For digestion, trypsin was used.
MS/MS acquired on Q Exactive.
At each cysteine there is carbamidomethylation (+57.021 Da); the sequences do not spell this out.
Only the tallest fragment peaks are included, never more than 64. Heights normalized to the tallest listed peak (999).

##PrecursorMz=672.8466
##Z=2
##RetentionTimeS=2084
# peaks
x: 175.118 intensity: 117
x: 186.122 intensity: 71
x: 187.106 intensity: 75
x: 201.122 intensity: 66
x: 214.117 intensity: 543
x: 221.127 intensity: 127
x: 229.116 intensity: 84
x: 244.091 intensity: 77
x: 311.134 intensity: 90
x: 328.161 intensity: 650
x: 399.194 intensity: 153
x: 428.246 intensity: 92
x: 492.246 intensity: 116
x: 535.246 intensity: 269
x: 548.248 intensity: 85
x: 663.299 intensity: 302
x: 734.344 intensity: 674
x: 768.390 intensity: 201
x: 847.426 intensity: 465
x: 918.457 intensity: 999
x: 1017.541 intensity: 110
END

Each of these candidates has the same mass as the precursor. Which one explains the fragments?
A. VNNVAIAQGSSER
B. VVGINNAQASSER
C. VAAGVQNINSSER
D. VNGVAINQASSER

Result: A, VNNVAIAQGSSER. How many b and y ions match? 9 for A, 1 for B, 1 for C and 2 for D.

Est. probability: 99%
Peak assignments: 918.457 -> y9 | 734.344 -> y7 | 328.161 -> b3 | 214.117 -> b2 | 847.426 -> y8 | 663.299 -> y6 | 535.246 -> y5 | 399.194 -> int NNVA | 175.118 -> y1 | 1017.541 -> y10 | 311.134 -> b3-NH3 | 186.122 -> a2